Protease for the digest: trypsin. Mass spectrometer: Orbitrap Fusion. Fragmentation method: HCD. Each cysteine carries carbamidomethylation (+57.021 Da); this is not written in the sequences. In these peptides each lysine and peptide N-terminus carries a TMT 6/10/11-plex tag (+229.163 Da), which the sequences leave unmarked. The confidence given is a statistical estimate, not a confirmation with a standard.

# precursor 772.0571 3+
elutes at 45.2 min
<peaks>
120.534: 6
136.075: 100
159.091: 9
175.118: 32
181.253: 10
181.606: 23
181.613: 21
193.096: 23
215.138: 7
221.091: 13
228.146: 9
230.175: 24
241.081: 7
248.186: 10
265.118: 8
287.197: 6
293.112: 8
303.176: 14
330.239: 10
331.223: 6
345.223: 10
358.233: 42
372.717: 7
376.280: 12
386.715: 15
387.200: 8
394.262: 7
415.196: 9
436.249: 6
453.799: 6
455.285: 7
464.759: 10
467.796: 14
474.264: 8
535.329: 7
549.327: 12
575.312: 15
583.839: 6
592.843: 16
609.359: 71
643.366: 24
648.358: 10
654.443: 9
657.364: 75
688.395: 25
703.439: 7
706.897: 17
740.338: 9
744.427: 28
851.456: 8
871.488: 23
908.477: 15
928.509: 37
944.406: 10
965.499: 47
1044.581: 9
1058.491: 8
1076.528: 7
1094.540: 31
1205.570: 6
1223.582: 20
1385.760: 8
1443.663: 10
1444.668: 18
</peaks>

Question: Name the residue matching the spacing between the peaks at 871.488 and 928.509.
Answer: Spacing 57.021 -> glycine (G), residue mass 57.021.

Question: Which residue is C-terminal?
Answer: Arginine (R).

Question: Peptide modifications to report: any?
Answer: Modifications to report: none.

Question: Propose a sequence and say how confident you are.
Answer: GAPPGYVGYEEGGYLTEAVR (prob. 99%)

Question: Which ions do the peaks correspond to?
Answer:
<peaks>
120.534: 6 [?]
136.075: 100 [Y immonium]
159.091: 9 [?]
175.118: 32 [y1]
181.253: 10 [?]
181.606: 23 [?]
181.613: 21 [?]
193.096: 23 [int(GY-CO)]
215.138: 7 [int(LT)]
221.091: 13 [int(GY)]
228.146: 9 [?]
230.175: 24 [?]
241.081: 7 [?]
248.186: 10 [?]
265.118: 8 [int(YE-CO)]
287.197: 6 [?]
293.112: 8 [int(YE)]
303.176: 14 [?]
330.239: 10 [?]
331.223: 6 [?]
345.223: 10 [y3]
358.233: 42 [?]
372.717: 7 [?]
376.280: 12 [?]
386.715: 15 [?]
387.200: 8 [?]
394.262: 7 [?]
415.196: 9 [int(PPGY)]
436.249: 6 [?]
453.799: 6 [?]
455.285: 7 [b3]
464.759: 10 [?]
467.796: 14 [?]
474.264: 8 [y4]
535.329: 7 [?]
549.327: 12 [?]
575.312: 15 [y5]
583.839: 6 [?]
592.843: 16 [?]
609.359: 71 [b5]
643.366: 24 [?]
648.358: 10 [?]
654.443: 9 [?]
657.364: 75 [?]
688.395: 25 [y6]
703.439: 7 [?]
706.897: 17 [?]
740.338: 9 [?]
744.427: 28 [?]
851.456: 8 [y7]
871.488: 23 [b7]
908.477: 15 [y8]
928.509: 37 [b8]
944.406: 10 [?]
965.499: 47 [y9]
1044.581: 9 [?]
1058.491: 8 [?]
1076.528: 7 [y10-H2O]
1094.540: 31 [y10]
1205.570: 6 [y11-H2O]
1223.582: 20 [y11]
1385.760: 8 [?]
1443.663: 10 [y13]
1444.668: 18 [?]
</peaks>